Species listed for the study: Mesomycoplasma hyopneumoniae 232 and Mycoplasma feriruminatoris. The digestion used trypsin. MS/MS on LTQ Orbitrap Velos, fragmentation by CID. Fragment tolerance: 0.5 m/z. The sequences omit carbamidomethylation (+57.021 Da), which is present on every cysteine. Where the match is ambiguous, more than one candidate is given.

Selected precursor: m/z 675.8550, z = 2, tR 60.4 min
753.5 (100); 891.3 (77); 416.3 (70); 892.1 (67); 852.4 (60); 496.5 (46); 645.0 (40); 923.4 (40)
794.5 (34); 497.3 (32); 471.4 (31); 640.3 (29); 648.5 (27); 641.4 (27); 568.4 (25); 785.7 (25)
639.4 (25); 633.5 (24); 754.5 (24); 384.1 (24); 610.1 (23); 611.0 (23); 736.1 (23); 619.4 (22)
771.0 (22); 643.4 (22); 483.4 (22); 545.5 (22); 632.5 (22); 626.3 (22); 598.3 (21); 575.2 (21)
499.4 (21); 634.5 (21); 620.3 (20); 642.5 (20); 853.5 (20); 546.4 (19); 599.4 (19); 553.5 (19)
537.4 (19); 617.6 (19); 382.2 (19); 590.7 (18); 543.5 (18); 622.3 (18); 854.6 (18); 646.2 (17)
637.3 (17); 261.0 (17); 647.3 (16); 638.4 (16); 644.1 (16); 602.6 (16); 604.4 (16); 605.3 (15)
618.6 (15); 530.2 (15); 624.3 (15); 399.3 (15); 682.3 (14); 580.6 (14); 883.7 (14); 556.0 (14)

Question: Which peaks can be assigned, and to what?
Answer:
384.1,y_3 +NNH
497.3,y_4 +I
568.4,y_5 +A
682.3,y_6 +N
753.5,y_7 +A
852.4,y_8 +V
923.4,y_9 +A
499.4,b_5
598.3,b_6 +V
471.4,a_5
754.5,y_7 iso1
853.5,y_8 iso1

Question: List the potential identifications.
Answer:
1. LINSAVANAINNH: 90%

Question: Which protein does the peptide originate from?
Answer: Large ribosomal subunit protein uL22 (rplV, Q601K9, Mesomycoplasma hyopneumoniae), residues 56 to 68.

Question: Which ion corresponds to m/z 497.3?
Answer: Peak m/z 497.3 -> y_4: the last 4 residues (INNH), charge 1+.

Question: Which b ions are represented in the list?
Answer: b5 and b6.

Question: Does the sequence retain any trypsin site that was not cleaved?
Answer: Count: 0.